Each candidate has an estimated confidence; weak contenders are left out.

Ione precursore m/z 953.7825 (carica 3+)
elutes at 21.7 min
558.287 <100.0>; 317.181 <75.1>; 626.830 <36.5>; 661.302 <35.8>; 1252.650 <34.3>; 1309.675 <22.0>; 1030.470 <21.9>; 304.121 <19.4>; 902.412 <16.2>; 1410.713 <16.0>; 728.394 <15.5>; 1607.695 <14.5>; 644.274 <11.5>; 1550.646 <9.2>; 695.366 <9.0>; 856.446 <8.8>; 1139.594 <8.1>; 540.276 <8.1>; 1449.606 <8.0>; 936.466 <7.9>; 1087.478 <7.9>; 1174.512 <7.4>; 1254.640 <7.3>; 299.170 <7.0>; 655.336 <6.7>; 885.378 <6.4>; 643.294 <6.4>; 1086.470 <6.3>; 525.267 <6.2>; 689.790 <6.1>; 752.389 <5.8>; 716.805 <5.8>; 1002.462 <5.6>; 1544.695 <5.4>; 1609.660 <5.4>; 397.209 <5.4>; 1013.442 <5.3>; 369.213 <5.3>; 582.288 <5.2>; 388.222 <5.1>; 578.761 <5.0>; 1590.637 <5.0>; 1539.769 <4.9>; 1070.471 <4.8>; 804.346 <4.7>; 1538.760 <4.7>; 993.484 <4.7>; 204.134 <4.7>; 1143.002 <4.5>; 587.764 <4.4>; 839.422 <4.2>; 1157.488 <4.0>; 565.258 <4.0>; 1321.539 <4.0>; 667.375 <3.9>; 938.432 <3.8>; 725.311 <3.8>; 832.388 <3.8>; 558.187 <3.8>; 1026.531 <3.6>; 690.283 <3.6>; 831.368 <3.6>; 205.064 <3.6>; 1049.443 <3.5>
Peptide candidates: {"QGFRGDP[Oxidation]GAQGSM[Oxidation]GATGP[Oxidation]P[Oxidation]GIQGLP[Oxidation]GAP[Oxidation]GK": "fair"}
Neutral mass: 2858.326 Da
Annotation: 204.134 = y2, 205.064 = int(M[Oxidation]G), 299.170 = y3-H2O, 317.181 = y3, 388.222 = y4, 397.209 = int(P[Oxidation]P[Oxidation]GI), 525.267 = int(P[Oxidation]P[Oxidation]GIQ), 558.287 = y6, 578.761 = b12-H2O++, 582.288 = int(P[Oxidation]P[Oxidation]GIQG), 587.764 = b12++, 626.830 = y13++, 643.294 = b6-H2O, 644.274 = b6-NH3, 655.336 = y14++, 661.302 = b6, 689.790 = b14++, 716.805 = b15-NH3++, 725.311 = b15++, 728.394 = y8, 804.346 = b17++, 831.368 = b8, 839.422 = y9-NH3, 856.446 = y9, 885.378 = b9-NH3, 902.412 = b9, 1002.462 = b21++, 1013.442 = b10-NH3, 1030.470 = b10, 1070.471 = b11-NH3, 1086.470 = b23-NH3++, 1087.478 = b11, 1139.594 = y12, 1143.002 = b24-NH3++, 1157.488 = b12-NH3, 1174.512 = b12, 1252.650 = y13, 1309.675 = y14, 1321.539 = b13, 1410.713 = y15, 1449.606 = b15, 1538.760 = y17, 1539.769 = y17 iso1, 1550.646 = b16, 1590.637 = b17-NH3, 1607.695 = b17

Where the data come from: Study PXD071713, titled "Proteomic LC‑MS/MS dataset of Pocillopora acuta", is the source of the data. The sample analysed here came from Pocillopora acuta. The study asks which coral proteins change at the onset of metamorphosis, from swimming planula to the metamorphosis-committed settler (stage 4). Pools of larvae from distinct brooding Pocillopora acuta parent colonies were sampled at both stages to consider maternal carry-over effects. Conditions of this sample: material: whole larvae (pool of 10); time: stage 4 settler. Proteolysis was carried out with trypsin. Acquisition details: instrument Q Exactive HF, fragmentation HCD.